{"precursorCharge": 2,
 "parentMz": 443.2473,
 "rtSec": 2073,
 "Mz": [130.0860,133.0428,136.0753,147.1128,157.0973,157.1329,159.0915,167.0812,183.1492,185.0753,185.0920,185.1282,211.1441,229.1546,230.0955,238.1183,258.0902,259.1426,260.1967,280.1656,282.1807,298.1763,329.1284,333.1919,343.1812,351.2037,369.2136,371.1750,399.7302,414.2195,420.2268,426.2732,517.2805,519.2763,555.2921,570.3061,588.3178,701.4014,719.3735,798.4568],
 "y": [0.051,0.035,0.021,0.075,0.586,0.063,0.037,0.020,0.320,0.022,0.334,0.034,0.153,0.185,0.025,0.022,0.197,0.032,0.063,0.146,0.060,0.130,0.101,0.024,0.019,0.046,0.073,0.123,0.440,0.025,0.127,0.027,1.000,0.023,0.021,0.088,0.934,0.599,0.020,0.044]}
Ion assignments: y_1 +K at 147.1128, y_2 +I at 260.1967, y_3 +C(cam) at 420.2268, y_4 +P at 517.2805, y_4++ at 259.1426, y_5 +A at 588.3178, y_6 +I at 701.4014, y_6++ at 351.2037, y_7 +P at 798.4568, y_7++ at 399.7302, b_2 +SP at 185.0920, b_3 +I at 298.1763, b_4 +A at 369.2136, y_1-NH3 at 130.0860, b_2-H2O at 167.0812, b_3-H2O at 280.1656, a_2 at 157.0973, internal IA-CO at 157.1329, internal PI-CO at 183.1492, internal IA at 185.1282, internal PI at 211.1441, internal PC(cam)-CO at 230.0955, internal PC(cam) at 258.0902, internal PIA at 282.1807, internal APC(cam) at 329.1284, internal PC(cam)I at 371.1750, immonium C(cam) at 133.0428
Top hit: SPIAPC(cam)IK
ID confidence: 99%
Molecular formula: C39H68N10O11S
Calculated monoisotopic mass: 884.4790 Da
Precursor mass error: +1.2 ppm
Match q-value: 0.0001
Protein's organism: Mus musculus
Observed mass: 884.480 Da

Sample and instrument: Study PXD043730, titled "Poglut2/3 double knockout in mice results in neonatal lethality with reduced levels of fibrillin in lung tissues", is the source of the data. Sampled organism(s): Mus musculus. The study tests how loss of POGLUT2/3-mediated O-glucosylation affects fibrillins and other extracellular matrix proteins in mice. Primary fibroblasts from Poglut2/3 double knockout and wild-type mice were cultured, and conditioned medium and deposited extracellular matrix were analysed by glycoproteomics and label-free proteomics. Proteins were cut into peptides with trypsin. The measurements used Q Exactive as the mass spectrometer and HCD for fragmentation.